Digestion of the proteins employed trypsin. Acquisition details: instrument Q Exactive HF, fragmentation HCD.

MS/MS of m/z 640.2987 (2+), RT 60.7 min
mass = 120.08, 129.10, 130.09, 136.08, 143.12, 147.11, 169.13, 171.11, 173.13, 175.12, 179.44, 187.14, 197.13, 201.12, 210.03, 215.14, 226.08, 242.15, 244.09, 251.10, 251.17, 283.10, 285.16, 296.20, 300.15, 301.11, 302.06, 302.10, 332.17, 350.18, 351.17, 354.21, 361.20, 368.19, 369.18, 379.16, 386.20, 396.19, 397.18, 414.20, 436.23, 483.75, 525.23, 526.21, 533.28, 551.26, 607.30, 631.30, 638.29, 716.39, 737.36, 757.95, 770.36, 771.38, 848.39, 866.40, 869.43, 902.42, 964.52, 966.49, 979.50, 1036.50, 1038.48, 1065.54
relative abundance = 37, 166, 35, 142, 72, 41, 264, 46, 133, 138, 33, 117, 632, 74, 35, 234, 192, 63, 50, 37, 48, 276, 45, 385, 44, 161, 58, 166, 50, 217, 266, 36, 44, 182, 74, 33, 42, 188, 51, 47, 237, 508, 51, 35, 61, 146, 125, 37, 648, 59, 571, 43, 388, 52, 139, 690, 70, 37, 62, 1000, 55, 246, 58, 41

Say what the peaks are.
F immonium = 120.08, y1 = 175.12, b2-H2O = 226.08, b2 = 244.09, b3-H2O = 283.10, internal GLE = 300.15, b3 = 301.11, y6^2 = 369.18, a4 = 386.20, b4-H2O = 396.19, b4-NH3 = 397.18, b4 = 414.20, y3 = 436.23, b5-H2O = 525.23, b5-NH3 = 526.21, y4 = 551.26, prec-H2O^2 = 631.30, y5 = 638.29, y6 = 737.36, y7-H2O = 848.39, y7 = 866.40, y9 = 1036.50

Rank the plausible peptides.
- ENGLEVSDFNR (near certain, 99%)
Likely interfering peptide: LTVPVYSNTTGK, 2+, precursor 640.35. Ions: y1 = 147.11, b2 = 215.14, y6 = 607.30, y7 = 770.36, y8 = 869.43, y9 = 966.49